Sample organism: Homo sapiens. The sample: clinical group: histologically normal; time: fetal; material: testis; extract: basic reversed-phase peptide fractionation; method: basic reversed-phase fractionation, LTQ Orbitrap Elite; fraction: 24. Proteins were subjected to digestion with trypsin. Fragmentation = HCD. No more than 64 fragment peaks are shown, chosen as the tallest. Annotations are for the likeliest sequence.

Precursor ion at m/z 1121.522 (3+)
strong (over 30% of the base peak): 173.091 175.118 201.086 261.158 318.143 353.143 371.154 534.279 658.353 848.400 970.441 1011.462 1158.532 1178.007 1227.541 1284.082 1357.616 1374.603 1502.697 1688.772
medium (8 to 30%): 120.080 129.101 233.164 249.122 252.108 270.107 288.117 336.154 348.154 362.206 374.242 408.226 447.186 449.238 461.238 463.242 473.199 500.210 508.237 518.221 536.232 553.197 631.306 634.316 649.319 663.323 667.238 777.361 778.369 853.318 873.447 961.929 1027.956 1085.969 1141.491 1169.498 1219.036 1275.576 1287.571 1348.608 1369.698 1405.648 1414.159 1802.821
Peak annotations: 175.118: y1 +R; 463.242: y3 +C[Carbamidomethyl]K; 534.279: y4 +A; 663.323: y5 +E; 777.361: y6 +N; 848.400: y7 +A; 1011.462: y8 +Y; 1158.532: y9 +F; 1287.571: y10 +E; 1374.603: y11 +S; 1502.697: y12 +K; 1688.772: y13 +W; 1802.821: y14 +N; 970.441: y15++ +H; 1027.956: y16++ +D; 1178.007: y19++ +GQD; 1227.541: y20++ +V; 1284.082: y21++ +L; 1357.616: y22++ +F; 1414.159: y23++ +L; 201.086: b2 +AE; 288.117: b3 +S; 536.232: b5 +TF; 649.319: b6 +L; 961.929: y15-NH3++; 1169.498: y19-NH3++; 1219.036: y20-NH3++; 1275.576: y21-NH3++; 1348.608: y22-H2O++; 270.107: b3-H2O; 371.154: b4-H2O; 518.221: b5-H2O; 631.306: b6-H2O; 778.369: b7-H2O; 1405.648: b13-H2O; 173.091: a2; 508.237: a5; 233.164: FL-CO internal; 249.122: TF internal; 252.108: HN internal; 261.158: FL internal; 318.143: STF-H2O internal; 336.154: STF internal; 362.206: TFL internal; 374.242: LFL internal; 408.226: FLF internal; 449.238: STFL internal; 120.080: imm F
Match: AESTFLFLVGQDDHNWKSEFYANEAC[Carbamidomethyl]KR
How sure: very strong, 99%
Modifications: carbamidomethylation on C26
Elemental formula: C150H216N40O47S
Monoisotopic mass: 3361.5462 Da
Backbone bonds with an ion: 22 of 27